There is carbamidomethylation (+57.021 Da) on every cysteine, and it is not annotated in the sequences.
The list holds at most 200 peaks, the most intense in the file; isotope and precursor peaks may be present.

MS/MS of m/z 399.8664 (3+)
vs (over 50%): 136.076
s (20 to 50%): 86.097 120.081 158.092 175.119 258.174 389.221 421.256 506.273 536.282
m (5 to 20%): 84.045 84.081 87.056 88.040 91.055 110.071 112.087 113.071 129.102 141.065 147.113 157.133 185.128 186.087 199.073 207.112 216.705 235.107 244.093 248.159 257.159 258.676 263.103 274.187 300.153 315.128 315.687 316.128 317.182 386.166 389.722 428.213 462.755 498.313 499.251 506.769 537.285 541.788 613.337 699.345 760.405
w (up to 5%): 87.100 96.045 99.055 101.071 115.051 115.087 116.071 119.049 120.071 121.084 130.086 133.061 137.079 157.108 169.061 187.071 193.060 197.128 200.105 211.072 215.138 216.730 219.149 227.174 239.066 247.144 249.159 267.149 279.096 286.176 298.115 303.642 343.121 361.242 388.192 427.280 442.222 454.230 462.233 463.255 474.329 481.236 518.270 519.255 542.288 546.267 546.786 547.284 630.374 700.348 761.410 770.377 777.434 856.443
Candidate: LADQAYDFVR (prob. 99%)
PTMs: none | Formula: C54H80N14O17 | Monoisotopic mass: 1196.5826 Da | Error: -4.3 ppm | Share of listed intensity explained: 60% | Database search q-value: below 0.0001 | Organism: Streptococcus mutans | Order not shown by the fragments: L1-A2
Fragment matches: {"84.045": "imm Q-NH3", "86.097": "imm L/I", "87.100": "imm L/I 13C", "88.040": "imm D", "101.071": "imm Q", "112.087": "imm R-NH3", "120.081": "imm F", "121.084": "imm F 13C", "136.076": "imm Y", "137.079": "imm Y 13C", "157.108": "y1-H2O", "157.133": "a2", "158.092": "y1-NH3", "175.119": "y1", "185.128": "b2", "187.071": "internal-AD", "200.105": "internal-QA", "207.112": "internal-AY-CO", "219.149": "internal-FV-CO", "235.107": "internal-AY", "244.093": "internal-DQ", "247.144": "internal-FV", "257.159": "y2-NH3", "263.103": "internal-DF", "274.187": "y2", "279.096": "internal-YD", "300.153": "b3", "315.128": "internal-ADQ", "386.166": "internal-ADQA", "421.256": "y3", "428.213": "b4", "481.236": "b5-H2O", "499.251": "b5", "518.270": "y4-H2O", "519.255": "y4-NH3", "536.282": "y4", "537.285": "y4 13C", "699.345": "y5", "700.348": "y5 13C", "770.377": "y6"}

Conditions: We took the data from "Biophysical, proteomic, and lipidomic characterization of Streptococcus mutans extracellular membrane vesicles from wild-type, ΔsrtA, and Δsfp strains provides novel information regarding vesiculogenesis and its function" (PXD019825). Sample from Streptococcus mutans serotype C. Experimental condition: material: cytoplasmic membrane; medium: Terleckyj defined medium; genotype: srtA deletion. Digestion protease: trypsin. Instrument used: Q Exactive HF.